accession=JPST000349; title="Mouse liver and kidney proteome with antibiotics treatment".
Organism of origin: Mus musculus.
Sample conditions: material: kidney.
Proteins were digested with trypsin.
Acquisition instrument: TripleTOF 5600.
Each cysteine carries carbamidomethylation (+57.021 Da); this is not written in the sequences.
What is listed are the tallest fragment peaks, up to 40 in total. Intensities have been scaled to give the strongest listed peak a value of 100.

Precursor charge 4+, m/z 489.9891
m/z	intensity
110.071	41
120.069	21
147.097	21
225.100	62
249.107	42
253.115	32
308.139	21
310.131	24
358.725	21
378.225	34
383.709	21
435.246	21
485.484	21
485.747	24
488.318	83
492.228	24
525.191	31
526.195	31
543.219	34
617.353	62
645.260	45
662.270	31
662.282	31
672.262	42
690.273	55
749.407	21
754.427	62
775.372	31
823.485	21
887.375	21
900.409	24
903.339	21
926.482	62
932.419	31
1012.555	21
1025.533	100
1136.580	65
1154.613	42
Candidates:
- GCSHTFIEVGDHESLLR (90%)
Mods: only the fixed ones
Calculated monoisotopic mass: 1955.9160 Da
Precursor mass error: +5.8 ppm
Share of listed intensity explained: 51%
Bonds covered: 6 of 16
Observed mass: 1955.927 Da
Stretches of unproven order: G1-F6, I7-E8, G10-D11, S14-R17
Peak labels: 110.07 (imm. H) | 225.10 (int SH) | 485.48 (precursor-H2O 4+) | 488.32 (y4) | 525.19 (b5-H2O) | 617.35 (y5) | 662.27 (a6) | 672.26 (b6-H2O) | 690.27 (b6) | 754.43 (y6) | 926.48 (y8) | 1025.53 (y9) | 1136.58 (y10-H2O)